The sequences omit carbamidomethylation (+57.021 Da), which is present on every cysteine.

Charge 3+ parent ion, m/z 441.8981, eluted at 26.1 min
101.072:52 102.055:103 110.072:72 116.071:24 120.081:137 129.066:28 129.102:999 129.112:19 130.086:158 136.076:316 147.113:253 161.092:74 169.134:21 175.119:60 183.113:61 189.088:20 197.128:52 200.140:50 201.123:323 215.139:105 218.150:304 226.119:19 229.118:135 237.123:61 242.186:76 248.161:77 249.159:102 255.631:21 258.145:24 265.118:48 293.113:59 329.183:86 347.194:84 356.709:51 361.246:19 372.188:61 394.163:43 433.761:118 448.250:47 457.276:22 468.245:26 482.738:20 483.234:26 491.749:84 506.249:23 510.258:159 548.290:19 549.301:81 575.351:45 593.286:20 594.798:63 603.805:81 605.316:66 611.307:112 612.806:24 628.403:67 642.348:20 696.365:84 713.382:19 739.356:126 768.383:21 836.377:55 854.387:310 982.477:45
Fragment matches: 101.072 (int GA-CO); 102.055 (imm. E); 129.066 (int GA); 129.102 (y(1)-H2O); 130.086 (y(1)-NH3); 136.076 (imm. Y); 147.113 (y(1)); 200.140 (y(2)-H2O); 201.123 (a(2)); 218.150 (y(2)); 229.118 (b(2)); 237.123 (int TY-CO); 242.186 (int LK); 255.631 (y(4)++); 265.118 (int TY); 293.113 (int YE); 329.183 (y(3)-H2O); 347.194 (y(3)); 372.188 (int KN[Deamidated]GA); 394.163 (int TYE); 482.738 (y(9)-H2O++); 483.234 (y(9)-NH3++); 491.749 (y(9)++); 510.258 (y(4)); 548.290 (y(10)++); 593.286 (y(5)-H2O); 603.805 (y(11)-H2O++); 611.307 (y(5)); 612.806 (y(11)++); 642.348 (b(6)); 696.365 (b(7)-NH3); 713.382 (b(7)); 739.356 (y(7)); 836.377 (y(8)-H2O); 854.387 (y(8)); 982.477 (y(9))
What it could be: {"VELKN[Deamidated]GATYEAK": "almost certain"}
Mass error: +0.5 ppm; Explained intensity: 75%; Protein: Serine protease HTRA1 (HTRA1, Q92743); Observed mass: 1322.672 Da; Residues the ladder does not order: none

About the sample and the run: organism=Homo sapiens. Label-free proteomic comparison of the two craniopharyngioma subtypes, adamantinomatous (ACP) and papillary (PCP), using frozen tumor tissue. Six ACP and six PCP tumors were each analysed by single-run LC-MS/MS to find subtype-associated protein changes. Sample details: material: tumor tissue; clinical group: adamantinomatous craniopharyngioma. Peptides were generated by digestion with trypsin. Fragmentation was carried out by HCD, with Q Exactive Plus as the instrument.